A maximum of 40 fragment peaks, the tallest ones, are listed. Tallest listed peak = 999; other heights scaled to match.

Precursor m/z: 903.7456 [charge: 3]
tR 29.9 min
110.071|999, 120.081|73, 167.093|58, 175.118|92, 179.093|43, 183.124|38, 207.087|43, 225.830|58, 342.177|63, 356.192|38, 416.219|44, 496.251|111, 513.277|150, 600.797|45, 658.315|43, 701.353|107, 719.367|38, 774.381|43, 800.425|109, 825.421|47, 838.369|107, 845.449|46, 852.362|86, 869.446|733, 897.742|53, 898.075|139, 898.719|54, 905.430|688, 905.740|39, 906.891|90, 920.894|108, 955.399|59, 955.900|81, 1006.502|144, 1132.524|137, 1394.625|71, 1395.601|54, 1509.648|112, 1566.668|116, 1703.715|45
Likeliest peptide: RATSPSSSVSGDFDDGHHS(-18.01)VSTPGPSR
Confidence: 0.40
Alternative assignments: n/a
Assignments: 110.071 = imm H; 120.081 = imm F; 175.118 = y1; 179.093 = internal HS(-18.01)-CO; 207.087 = internal HS(-18.01); 342.177 = y3-NH3; 416.219 = b4; 496.251 = b5-NH3; 513.277 = b5; 600.797 = y12^2+; 658.315 = y13^2+; 701.353 = y7; 774.381 = b8; 800.425 = y8; 838.369 = y16-NH3^2+; 852.362 = b17^2+; 869.446 = y9; 897.742 = p-H2O^3+; 898.075 = p-NH3^3+; 920.894 = b18^2+; 955.399 = b19^2+; 955.900 = b19^2+ M+1; 1006.502 = y10; 1132.524 = b12; 1394.625 = b14; 1509.648 = b15; 1566.668 = b16; 1703.715 = b17

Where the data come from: The sample was prepared from Homo sapiens. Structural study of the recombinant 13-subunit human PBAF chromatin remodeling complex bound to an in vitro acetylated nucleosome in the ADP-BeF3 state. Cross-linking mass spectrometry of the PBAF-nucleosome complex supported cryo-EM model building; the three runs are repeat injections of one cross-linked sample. PBAF (expressed in Expi293F cells) mixed 1:1 with acetylated nucleosome plus ADP-BeF3, cross-linked with DSS, acetone precipitated, reduced, alkylated, trypsin digested, C18 desalted; EASY-nLC, Q Exactive DDA, pLink2 analysis. Experimental condition: strain: Expi293F; material: purified recombinant PBAF complex bound to acetylated nucleosome; treatment: DSS cross-linking with ADP-BeF3. Protease: trypsin. The spectra come from Q Exactive, and fragmentation was by HCD.